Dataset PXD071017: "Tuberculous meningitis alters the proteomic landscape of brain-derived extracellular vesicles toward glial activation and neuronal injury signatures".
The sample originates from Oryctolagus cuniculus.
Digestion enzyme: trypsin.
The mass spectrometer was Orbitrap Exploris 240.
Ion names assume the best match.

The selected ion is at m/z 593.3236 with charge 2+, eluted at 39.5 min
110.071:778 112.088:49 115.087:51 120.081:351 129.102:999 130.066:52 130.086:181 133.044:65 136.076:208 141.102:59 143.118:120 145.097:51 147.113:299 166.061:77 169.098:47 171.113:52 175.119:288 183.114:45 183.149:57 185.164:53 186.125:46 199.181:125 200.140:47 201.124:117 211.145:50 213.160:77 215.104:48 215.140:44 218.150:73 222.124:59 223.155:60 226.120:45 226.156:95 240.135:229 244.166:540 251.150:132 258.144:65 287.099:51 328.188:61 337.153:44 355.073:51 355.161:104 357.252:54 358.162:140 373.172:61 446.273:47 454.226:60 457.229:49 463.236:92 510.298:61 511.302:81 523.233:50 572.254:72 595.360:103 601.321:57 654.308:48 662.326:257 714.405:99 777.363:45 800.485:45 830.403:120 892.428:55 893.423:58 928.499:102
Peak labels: y1 +K (147.113), y2 +P (244.166), y3 +I (357.252), y5 +ED (601.321), y6 +L (714.405), y8 +DV (928.499), b2 +EK (258.144), b3 +D (373.172), y1-H2O (129.102), y1-NH3 (130.086), y2-H2O (226.156), b2-H2O (240.135), b3-H2O (355.161), b4-H2O (454.226), int DVL (328.188), int LED (358.162), int DVLE (457.229)
Peptide: EKDVLEDIPK (prob. 99%)
Modifications: none
Calculated mass: 1184.6289 Da
Matched intensity: 41%
Cleavages seen: 7 of 9
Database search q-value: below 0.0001
Protein: Microtubule-associated protein (MAP2, A0A5F9CBQ4)
Taxon: Oryctolagus cuniculus
Precursor neutral mass: 1184.633 Da
Stretches of unproven order: E1-K2, E6-D7